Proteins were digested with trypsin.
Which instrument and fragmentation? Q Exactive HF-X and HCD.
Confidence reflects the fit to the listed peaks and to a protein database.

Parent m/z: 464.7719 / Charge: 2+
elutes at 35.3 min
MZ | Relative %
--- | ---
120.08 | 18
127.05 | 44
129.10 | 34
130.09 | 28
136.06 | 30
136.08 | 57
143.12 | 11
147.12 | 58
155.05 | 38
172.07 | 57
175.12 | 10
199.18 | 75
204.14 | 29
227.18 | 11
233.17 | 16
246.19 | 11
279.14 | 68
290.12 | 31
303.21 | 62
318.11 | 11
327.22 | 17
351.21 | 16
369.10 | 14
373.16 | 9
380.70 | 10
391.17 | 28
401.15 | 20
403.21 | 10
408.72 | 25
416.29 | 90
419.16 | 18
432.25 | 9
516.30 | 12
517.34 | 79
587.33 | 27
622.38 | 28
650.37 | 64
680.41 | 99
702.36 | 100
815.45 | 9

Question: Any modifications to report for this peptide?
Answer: Modifications to report: none.

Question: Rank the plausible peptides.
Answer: LIDAINNR
Confidence in the match: confident
Other possibilities: none in contention

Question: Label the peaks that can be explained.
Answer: 175.12 y1, 199.18 a2, 227.18 b2, 403.21 y3, 516.30 y4, 587.33 y5, 702.36 y6, 815.45 y7

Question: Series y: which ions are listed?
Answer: y1, y3, y4, y5, y6 and y7.

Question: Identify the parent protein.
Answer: Nitroreductase family protein (ydgI, A0A1D2KAH3, Brochothrix thermosphacta), residues 7 to 14.

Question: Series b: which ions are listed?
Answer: b2.